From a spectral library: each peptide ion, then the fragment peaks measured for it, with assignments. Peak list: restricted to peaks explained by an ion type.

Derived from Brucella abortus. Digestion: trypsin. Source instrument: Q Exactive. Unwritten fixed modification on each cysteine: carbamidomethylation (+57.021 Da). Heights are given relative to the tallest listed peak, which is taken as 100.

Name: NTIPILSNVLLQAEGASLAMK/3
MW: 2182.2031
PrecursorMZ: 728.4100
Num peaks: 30
130.087 8 y(1)-NH3
183.150 78 IP-CO internal
188.103 39 a(2)
198.088 95 b(2)-H2O
211.145 100 IP internal
216.098 90 b(2)
242.150 14 LQ internal
278.153 14 y(2)
301.150 11 SNV internal
311.172 88 b(3)-H2O
324.229 63 IPI internal
329.185 51 b(3)
349.192 32 y(3)
355.234 10 LLQ internal
414.234 14 LSNV internal
494.252 28 y(10)-H2O^2+
525.303 12 PILSN internal
549.307 31 y(5)
624.373 69 PILSNV internal
677.365 78 y(7)
806.408 57 y(8)
835.459 10 b(8)-H2O
877.445 99 y(9)
935.510 27 b(9)-NH3
952.552 51 b(9)
988.483 48 y(10)-NH3
1005.504 69 y(10)
1118.582 53 y(11)
1231.675 64 y(12)
1531.834 10 y(15)
Estimated probability: 99%